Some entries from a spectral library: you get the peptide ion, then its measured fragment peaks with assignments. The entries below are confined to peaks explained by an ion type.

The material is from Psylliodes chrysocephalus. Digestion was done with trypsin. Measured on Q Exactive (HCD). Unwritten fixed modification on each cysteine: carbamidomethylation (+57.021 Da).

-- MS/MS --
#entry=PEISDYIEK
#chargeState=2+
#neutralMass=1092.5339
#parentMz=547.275
# m/z;int;assignment
84.081;12.0;imm K-NH3
86.097;65.0;imm L/I
129.102;25.3;y1-H2O
130.087;16.6;y1-NH3
136.076;14.3;imm Y
147.113;23.8;y1
173.129;9.4;IS-CO internal
199.108;82.1;a2
201.123;11.6;IS internal
227.102;100.0;b2
258.145;17.4;y2-H2O
276.155;24.1;y2
340.186;13.4;b3
366.130;12.7;SDY internal
389.240;10.4;y3
479.213;11.0;ISDY internal
542.247;8.6;b5
552.304;12.1;y4
705.309;10.8;b6
754.360;30.8;y6
867.445;45.2;y7
996.492;33.8;y8
Conf.: 99%

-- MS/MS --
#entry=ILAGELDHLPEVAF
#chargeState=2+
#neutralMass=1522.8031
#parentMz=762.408
# m/z;int;assignment
120.081;31.3;imm F
157.133;18.4;LA-CO internal
166.086;55.1;y1
171.113;11.7;VA internal
185.128;25.0;LA internal
199.181;100.0;a2
227.103;11.6;PE internal
227.175;66.9;b2
237.123;50.8;y2
298.212;10.2;b3
326.171;11.4;PEV internal
366.176;7.3;LDH internal
562.289;10.4;y5
594.816;17.7;b11(2+)
849.447;23.8;b8
934.535;7.6;a9
962.523;47.2;b9
1188.625;38.3;b11
1226.607;7.7;y11
1287.696;14.6;b12
1297.639;18.9;y12
Conf.: 99%